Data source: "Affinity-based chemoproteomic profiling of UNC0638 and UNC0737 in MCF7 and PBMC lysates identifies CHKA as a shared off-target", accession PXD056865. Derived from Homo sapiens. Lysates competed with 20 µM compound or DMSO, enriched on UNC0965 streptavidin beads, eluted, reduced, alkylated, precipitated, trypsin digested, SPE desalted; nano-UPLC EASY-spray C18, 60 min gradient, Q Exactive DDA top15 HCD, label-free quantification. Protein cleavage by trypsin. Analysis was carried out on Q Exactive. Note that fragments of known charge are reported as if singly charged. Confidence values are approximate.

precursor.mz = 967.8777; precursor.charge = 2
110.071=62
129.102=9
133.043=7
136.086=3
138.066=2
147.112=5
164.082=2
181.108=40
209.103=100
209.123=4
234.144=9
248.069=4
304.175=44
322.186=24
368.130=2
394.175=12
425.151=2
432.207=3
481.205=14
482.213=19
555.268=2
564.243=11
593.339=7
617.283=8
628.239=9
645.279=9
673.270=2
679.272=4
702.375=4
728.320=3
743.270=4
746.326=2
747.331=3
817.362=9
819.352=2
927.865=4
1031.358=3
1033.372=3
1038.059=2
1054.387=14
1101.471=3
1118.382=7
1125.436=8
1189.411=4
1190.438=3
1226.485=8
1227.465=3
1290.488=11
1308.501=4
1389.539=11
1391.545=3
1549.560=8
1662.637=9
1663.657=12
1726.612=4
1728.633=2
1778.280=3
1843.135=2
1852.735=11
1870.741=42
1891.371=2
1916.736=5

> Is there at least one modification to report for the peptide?
Yes, namely carbamidomethylation on C4, carbamidomethylation on C9, oxidation on M12 and carbamidomethylation on C14.

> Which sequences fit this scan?
1) HALC(cam)YTASC(cam)QDM(ox)SC(cam)SK (0.99)

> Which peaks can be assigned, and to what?
110.071 (imm H), 129.102 (y1-H2O), 133.043 (imm C(cam)), 147.112 (y1), 181.108 (a2), 209.103 (b2), 234.144 (y2), 248.069 (int(SC(cam))), 304.175 (b3-H2O), 322.186 (b3), 394.175 (y3), 481.205 (y4), 482.213 (b4), 564.243 (y5-CH4SO), 617.283 (a5), 628.239 (y5), 645.279 (b5), 679.272 (y6-CH4SO), 728.320 (b6-H2O), 743.270 (y6), 746.326 (b6), 817.362 (b7), 1031.358 (y8), 1054.387 (y9-CH4SO), 1118.382 (y9), 1189.411 (y10), 1389.539 (y12-CH4SO), 1549.560 (y13-CH4SO), 1662.637 (y14-CH4SO)

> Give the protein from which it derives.
P-selectin (SELP, P16109), residues 155 to 170.

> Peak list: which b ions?
b2, b3, b4, b5, b6 and b7.

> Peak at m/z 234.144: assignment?
For m/z 234.144, the assignment is y2: the last 2 residues (SK), charge 1+.

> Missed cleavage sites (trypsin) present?
Count: 0.